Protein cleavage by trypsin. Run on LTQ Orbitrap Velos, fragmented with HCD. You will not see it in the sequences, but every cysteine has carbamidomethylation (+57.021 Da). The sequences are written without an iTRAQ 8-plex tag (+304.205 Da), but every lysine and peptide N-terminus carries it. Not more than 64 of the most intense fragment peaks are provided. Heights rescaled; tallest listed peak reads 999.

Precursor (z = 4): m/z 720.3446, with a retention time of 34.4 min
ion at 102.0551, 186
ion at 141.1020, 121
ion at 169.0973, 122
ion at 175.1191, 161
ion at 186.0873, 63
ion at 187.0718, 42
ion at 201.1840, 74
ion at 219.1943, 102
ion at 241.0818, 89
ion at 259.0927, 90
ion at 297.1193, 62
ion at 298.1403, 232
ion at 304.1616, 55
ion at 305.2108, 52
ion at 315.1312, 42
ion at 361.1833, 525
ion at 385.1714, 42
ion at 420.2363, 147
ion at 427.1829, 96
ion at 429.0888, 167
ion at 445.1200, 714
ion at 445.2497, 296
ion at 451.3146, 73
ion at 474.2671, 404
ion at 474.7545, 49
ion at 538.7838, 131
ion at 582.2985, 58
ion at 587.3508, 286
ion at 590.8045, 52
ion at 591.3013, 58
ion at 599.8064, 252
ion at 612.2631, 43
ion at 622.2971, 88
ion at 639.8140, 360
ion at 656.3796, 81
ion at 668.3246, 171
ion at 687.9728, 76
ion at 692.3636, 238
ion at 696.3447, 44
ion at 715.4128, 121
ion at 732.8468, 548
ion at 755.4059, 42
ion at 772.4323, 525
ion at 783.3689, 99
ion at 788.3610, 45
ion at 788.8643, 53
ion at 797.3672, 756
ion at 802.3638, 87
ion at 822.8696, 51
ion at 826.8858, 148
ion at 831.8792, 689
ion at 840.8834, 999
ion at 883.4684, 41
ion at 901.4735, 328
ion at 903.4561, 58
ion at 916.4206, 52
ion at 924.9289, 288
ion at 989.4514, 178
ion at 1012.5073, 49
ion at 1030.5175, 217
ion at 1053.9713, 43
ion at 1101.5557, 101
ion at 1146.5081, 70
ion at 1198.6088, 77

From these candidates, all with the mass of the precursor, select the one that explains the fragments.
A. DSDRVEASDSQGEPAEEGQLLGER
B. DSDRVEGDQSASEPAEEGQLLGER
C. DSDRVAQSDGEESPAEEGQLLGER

Option C: DSDRVAQSDGEESPAEEGQLLGER.

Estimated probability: 0.99
Matched peaks:
840.8834: b13^2+
797.3672: b12^2+
831.8792: b13-18^2+
732.8468: b11^2+
772.4323: y7
361.1833: y3
474.2671: y4
639.8140: b9^2+
901.4735: y8
924.9289: b15^2+
587.3508: y5
599.8064: y11^2+
298.1403: internal-PAE
1030.5175: y9
102.0551: Imm-E
989.4514: b16^2+
668.3246: b10^2+
175.1191: y1
420.2363: b1
538.7838: b7^2+
169.0973: internal-PA
141.1020: internal-PA-28
715.4128: y6
1101.5557: y10
427.1829: internal-PAEE
259.0927: internal-EE
241.0818: internal-EE-18
622.2971: b3
1198.6088: y11
1146.5081: b19^2+
186.0873: internal-GQ
297.1193: internal-EGQ-18
582.2985: b8^2+
591.3013: y11-18^2+ isotope
304.1616: y2
788.8643: b12-18^2+ isotope
305.2108: cleaved tag
916.4206: b15-17^2+
590.8045: y11-18^2+
474.7545: b6^2+
1012.5073: y9-18
788.3610: b12-18^2+
1053.9713: b17^2+
612.2631: internal-PAEEGQ
385.1714: internal-ESPA
755.4059: y7-17
187.0718: internal-GE
315.1312: internal-EGQ
883.4684: y8-18